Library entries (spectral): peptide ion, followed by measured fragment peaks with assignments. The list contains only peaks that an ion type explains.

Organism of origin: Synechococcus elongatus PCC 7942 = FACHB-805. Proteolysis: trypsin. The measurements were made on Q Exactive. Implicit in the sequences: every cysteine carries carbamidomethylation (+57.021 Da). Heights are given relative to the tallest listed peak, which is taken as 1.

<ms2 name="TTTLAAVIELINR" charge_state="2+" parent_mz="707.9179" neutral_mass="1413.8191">
<productMz>927.561 998.597 757.456 286.139 185.092 856.524 175.119 515.329 215.139 644.372 187.144 1111.683 203.103 175.108 115.087 1212.730 272.135 286.175 143.081 243.134 402.245 289.162 268.165 197.128 470.262 185.128 304.150 399.223 356.217 342.202 357.213 171.113 413.239 143.118</productMz>
<int>1.000 0.994 0.785 0.766 0.677 0.625 0.521 0.407 0.383 0.367 0.340 0.263 0.241 0.231 0.214 0.213 0.207 0.186 0.185 0.180 0.151 0.145 0.140 0.132 0.132 0.129 0.120 0.119 0.103 0.100 0.098 0.098 0.096 0.082</int>
<ion>"y8" "y9" "y6" "b3-H2O" "b2-H2O" "y7" "y1" "y4" "TL internal" "y5" "TL-CO internal" "y10" "b2" "a2" "AA-CO internal" "y11" "y2-NH3" "TLA internal" "AA internal" "IE internal" "y3" "y2" "TLA-H2O internal" "TL-H2O internal" "b5-H2O" "LA internal" "b3" "b4-H2O" "IEL internal" "VIE internal" "TLAA internal" "AV internal" "AVIE internal" "AV-CO internal"</ion>
</ms2>
Reliability: 99%

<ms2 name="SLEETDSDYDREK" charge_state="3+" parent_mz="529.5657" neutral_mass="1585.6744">
<productMz>173.128 201.123 912.404 710.346 231.097 241.082 432.256 102.055 1128.479 217.082 1027.431 213.087 825.373 547.283 564.743 456.706 259.092 129.102 136.076 684.781 130.086 147.113 514.219 620.261 189.087 355.677 175.071 215.139 203.066 894.394 693.783 243.134 629.263 692.334 1009.424 258.145 555.737 199.072</productMz>
<int>1.000 0.143 0.136 0.134 0.134 0.105 0.101 0.099 0.079 0.074 0.072 0.072 0.068 0.067 0.065 0.062 0.060 0.058 0.055 0.048 0.046 0.045 0.034 0.034 0.030 0.028 0.027 0.025 0.022 0.021 0.020 0.018 0.018 0.015 0.014 0.014 0.014 0.013</int>
<ion>"a2" "b2" "y7" "y5" "ET internal" "EE-H2O internal" "y3" "imm(E)" "y9" "TD internal" "y8" "ET-H2O internal" "y6" "y4" "y9²⁺" "y7²⁺" "EE internal" "y1-H2O" "imm(Y)" "y11-H2O²⁺" "y1-NH3" "y1" "y8²⁺" "y10-H2O²⁺" "TD-CO internal" "y5²⁺" "DS-CO internal" "LE-CO internal" "DS internal" "y7-H2O" "y11²⁺" "LE internal" "y10²⁺" "y5-H2O" "y8-H2O" "y2-H2O" "y9-H2O²⁺" "TD-H2O internal"</ion>
</ms2>
Reliability: 99%

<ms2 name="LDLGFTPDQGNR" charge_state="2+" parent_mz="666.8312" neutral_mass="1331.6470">
<productMz>686.321 474.242 120.081 991.458 229.118 787.368 201.123 934.438 286.139 175.119 171.113 343.664 589.267 457.214 669.293 1104.548 346.183 177.102 318.181 205.097 249.123 1219.566 456.232 399.223 973.446 433.208 306.144 288.134 572.241 158.092 213.087 341.145 101.071 143.118 221.128 394.187 272.135 974.435</productMz>
<int>1.000 0.778 0.590 0.536 0.523 0.480 0.406 0.225 0.203 0.192 0.136 0.126 0.112 0.106 0.102 0.099 0.095 0.094 0.094 0.093 0.081 0.063 0.061 0.059 0.059 0.058 0.057 0.057 0.057 0.054 0.054 0.048 0.046 0.045 0.043 0.039 0.038 0.037</int>
<ion>"y6" "y4" "imm(F)" "y9" "b2" "y7" "a2" "y8" "DLG internal" "y1" "LG internal" "y6²⁺" "y5" "y4-NH3" "y6-NH3" "y10" "y3" "GF-CO internal" "LGF internal" "GF internal" "FT internal" "y11" "y4-H2O" "b4" "y9-H2O" "DLGF internal" "GFT internal" "GFT-H2O internal" "y5-NH3" "y1-NH3" "PD internal" "PDQ internal" "imm(Q)" "LG-CO internal" "FT-CO internal" "y7²⁺" "y2-NH3" "y9-NH3"</ion>
</ms2>
Reliability: 99%

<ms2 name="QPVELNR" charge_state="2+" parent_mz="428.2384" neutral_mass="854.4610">
<productMz>419.232 630.356 208.108 531.288 402.245 209.092 175.119 513.277 289.162 272.135 229.118 436.219 112.087 158.092 201.123 102.055 385.219 169.133 197.128 727.410 663.342 549.301 364.207 307.176 101.071 308.160</productMz>
<int>1.000 0.890 0.810 0.798 0.642 0.625 0.595 0.316 0.304 0.264 0.208 0.146 0.135 0.134 0.111 0.107 0.103 0.102 0.088 0.080 0.048 0.046 0.043 0.040 0.037 0.022</int>
<ion>"precursor-H2O²⁺" "y5" "b2-H2O" "y4" "y3" "b2-NH3" "y1" "y4-H2O" "y2" "y2-NH3" "VE internal" "b4-H2O" "imm(R-NH3)" "y1-NH3" "VE-CO internal" "imm(E)" "y3-NH3" "PV-CO internal" "PV internal" "y6" "b6-H2O" "b5-H2O" "y6²⁺" "b3-H2O" "a1" "b3-NH3"</ion>
</ms2>
Reliability: 99%

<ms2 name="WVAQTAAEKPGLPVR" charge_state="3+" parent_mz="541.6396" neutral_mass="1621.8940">
<productMz>638.398 159.092 258.160 200.103 766.493 175.119 966.572 1138.655 371.240 1037.609 895.535 286.155 669.382 283.140 354.213 173.092 101.071 155.082 301.151 569.832 127.087 183.076 244.129 319.702 212.103 230.114 102.055 226.119 625.350 197.128 621.373 268.165 169.134 201.087 373.171 519.308 624.854 484.323 145.097</productMz>
<int>1.000 0.721 0.697 0.243 0.220 0.219 0.214 0.182 0.174 0.159 0.153 0.147 0.139 0.133 0.117 0.114 0.110 0.107 0.099 0.093 0.083 0.083 0.082 0.076 0.065 0.065 0.063 0.056 0.056 0.056 0.054 0.051 0.050 0.045 0.044 0.044 0.044 0.043 0.042</int>
<ion>"y6" "imm(W)" "a2" "AQ internal" "y7" "y1" "y9" "y11" "y3" "y10" "y8" "b2" "y13²⁺" "AQT-H2O internal" "y3-NH3" "TA internal" "imm(Q)" "PG internal" "AQT internal" "y11²⁺" "PG-CO internal" "AE-H2O internal" "TAA internal" "y6²⁺" "QT-H2O internal" "QT internal" "imm(E)" "TAA-H2O internal" "y12-NH3²⁺" "PV internal" "y6-NH3" "PGL internal" "PV-CO internal" "AE internal" "TAAE internal" "y10²⁺" "y12-H2O²⁺" "y4" "TA-CO internal"</ion>
</ms2>
Reliability: 99%